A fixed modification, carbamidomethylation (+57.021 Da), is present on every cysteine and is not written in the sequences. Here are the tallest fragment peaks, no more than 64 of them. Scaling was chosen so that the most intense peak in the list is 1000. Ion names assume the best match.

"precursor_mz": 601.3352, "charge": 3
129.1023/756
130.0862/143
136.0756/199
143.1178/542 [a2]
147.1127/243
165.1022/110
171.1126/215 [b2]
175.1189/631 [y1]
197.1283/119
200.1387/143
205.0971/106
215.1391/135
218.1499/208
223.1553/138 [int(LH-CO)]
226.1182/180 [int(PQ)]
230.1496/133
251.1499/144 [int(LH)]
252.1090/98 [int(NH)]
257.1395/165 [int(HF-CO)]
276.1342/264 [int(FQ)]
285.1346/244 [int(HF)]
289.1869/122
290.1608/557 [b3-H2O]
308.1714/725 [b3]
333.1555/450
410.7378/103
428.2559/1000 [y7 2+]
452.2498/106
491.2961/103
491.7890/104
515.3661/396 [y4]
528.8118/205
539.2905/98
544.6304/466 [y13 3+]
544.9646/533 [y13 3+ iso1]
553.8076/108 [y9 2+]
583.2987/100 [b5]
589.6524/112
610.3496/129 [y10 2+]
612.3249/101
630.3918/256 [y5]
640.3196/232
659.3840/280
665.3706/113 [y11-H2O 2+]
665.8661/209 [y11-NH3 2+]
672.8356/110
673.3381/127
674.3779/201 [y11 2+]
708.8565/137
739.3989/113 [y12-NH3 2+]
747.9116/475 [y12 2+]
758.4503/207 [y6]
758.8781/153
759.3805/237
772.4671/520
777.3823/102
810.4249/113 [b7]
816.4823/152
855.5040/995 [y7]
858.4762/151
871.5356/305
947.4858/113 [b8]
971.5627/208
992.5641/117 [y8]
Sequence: GLHFQINHPQDKLVR
Assignment confidence: 99%
Modifications: none
Theoretical neutral mass: 1800.9747 Da
Mass error: +5.0 ppm
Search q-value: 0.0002
Protein's organism: Roseburia intestinalis

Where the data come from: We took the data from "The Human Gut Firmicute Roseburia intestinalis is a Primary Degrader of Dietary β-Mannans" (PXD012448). The sample originates from Roseburia intestinalis L1-82. Experimental condition: strain: L1-82; genome: PRJNA30005; medium: YCFA with 0.5% acetylated galactoglucomannan; time: mid-exponential phase. Digest: trypsin. Spectra were recorded on Q Exactive using HCD fragmentation.